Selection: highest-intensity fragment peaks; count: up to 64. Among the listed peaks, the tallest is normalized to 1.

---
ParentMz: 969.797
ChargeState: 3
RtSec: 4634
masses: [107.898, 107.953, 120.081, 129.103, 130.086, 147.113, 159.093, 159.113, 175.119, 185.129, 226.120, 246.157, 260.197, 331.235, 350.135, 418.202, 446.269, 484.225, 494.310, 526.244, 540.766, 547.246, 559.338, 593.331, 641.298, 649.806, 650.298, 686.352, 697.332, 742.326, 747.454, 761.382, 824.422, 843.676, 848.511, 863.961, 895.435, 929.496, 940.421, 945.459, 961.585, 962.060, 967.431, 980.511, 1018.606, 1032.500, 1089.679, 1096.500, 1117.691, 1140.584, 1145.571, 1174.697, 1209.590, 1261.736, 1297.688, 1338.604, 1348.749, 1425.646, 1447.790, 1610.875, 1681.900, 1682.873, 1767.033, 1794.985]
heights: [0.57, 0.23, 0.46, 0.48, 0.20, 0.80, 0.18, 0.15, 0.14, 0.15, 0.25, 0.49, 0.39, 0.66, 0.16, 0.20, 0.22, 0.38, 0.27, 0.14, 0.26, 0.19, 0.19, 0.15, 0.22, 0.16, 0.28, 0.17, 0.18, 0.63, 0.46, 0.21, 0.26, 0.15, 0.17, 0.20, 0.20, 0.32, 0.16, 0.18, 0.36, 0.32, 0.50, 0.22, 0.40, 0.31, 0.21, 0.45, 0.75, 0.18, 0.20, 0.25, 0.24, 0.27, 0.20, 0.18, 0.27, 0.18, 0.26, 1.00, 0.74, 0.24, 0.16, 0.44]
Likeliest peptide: M[+15.9949]HQLSEPQIMSIASELSTM[+15.9949]TIEGDAR, 0.99
Elemental formula: C119H199N33O45S3
Theoretical neutral mass: 2906.3460 Da
Matched intensity: 25%
Bonds covered: 14 of 25
Source protein: Small ribosomal subunit protein uS13m (SWS2, P53937)
Location: 47-72
Protein's organism: Saccharomyces cerevisiae
Neutral mass: 2906.369 Da
Stretches of unproven order: M1-L4, S5-E6, P7-Q8, M10-S11, I12-A13, S17-M19, T20-I21, G23-D24
Fragment ions:
m/z 742.326: b6
m/z 967.431: b8
m/z 246.157: y2
m/z 1096.500: y10
m/z 484.225: b8++
m/z 1032.500: y10-CH4SO
m/z 540.766: b9++
m/z 1209.590: y11
m/z 761.382: y7
m/z 418.202: y4
m/z 547.246: y5
m/z 1425.646: y13
m/z 1338.604: y12
m/z 697.332: b12-H2O++
m/z 649.806: b11++
m/z 175.119: y1
m/z 526.244: b4

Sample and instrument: In terms of species, the sample is from Saccharomyces cerevisiae. Sample details: material: mitochondria; genotype: fmp40 deletion; method: Orbitrap Exploris 480, DDA positive mode. Enzyme used for proteolysis: trypsin. Fragmentation | HCD.